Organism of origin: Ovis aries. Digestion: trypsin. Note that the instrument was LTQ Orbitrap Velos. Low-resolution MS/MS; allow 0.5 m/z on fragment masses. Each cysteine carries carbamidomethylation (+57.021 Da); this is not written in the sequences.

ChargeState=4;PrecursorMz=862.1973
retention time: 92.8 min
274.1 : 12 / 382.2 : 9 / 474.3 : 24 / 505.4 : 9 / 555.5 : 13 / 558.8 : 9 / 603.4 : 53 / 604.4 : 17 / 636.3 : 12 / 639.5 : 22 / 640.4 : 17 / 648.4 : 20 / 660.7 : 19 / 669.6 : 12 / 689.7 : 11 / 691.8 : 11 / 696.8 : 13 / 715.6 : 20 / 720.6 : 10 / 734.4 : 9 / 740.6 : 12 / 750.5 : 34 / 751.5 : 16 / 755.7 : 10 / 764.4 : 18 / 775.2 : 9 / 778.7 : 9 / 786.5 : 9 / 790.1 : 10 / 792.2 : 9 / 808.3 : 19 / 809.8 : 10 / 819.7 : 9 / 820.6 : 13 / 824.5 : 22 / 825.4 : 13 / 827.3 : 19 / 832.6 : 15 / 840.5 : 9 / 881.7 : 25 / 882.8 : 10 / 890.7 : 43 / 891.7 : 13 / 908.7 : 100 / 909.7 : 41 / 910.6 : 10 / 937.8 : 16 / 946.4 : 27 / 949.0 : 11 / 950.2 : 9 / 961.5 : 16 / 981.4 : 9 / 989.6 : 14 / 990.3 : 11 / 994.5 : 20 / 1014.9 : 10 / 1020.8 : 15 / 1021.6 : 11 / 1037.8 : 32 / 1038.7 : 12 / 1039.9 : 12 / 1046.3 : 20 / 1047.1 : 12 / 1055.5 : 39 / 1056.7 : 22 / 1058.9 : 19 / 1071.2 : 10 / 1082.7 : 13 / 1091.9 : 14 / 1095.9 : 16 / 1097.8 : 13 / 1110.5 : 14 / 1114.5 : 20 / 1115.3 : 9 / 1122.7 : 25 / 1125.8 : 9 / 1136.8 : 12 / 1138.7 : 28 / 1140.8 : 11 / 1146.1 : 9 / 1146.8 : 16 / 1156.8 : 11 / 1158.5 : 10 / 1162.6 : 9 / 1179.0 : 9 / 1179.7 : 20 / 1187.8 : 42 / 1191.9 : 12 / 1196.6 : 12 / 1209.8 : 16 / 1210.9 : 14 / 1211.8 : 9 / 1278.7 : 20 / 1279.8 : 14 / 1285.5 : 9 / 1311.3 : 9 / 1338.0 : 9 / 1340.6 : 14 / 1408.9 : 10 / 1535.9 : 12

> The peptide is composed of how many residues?
Its length is 31 residues.

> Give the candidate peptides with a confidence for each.
[Gln->pyro-Glu]-QREELGQGLQGVEQKVQSLQATFGTFESLVR
Chance of being right: 0.99

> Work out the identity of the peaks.
m/z 474.3: y4
m/z 603.4: y5
m/z 604.4: y5 13C
m/z 639.5: b5
m/z 750.5: y6
m/z 751.5: y6 13C
m/z 778.7: y14^2+
m/z 824.5: b7
m/z 825.4: b7 13C
m/z 832.6: b15^2+
m/z 908.7: y8
m/z 909.7: y8 13C
m/z 946.4: b17^2+
m/z 989.6: b18^2+
m/z 994.5: b9
m/z 1046.3: b19^2+
m/z 1055.5: y9
m/z 1110.5: b20^2+
m/z 1122.7: b10
m/z 1138.7: y10-H2O
m/z 1156.8: y10
m/z 1179.7: b11
m/z 1278.7: b12
m/z 1279.8: b12 13C
m/z 1535.9: b14

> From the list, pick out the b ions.
b5, b7, b9, b10, b11, b12, b14, b15, b17, b18, b19 and b20.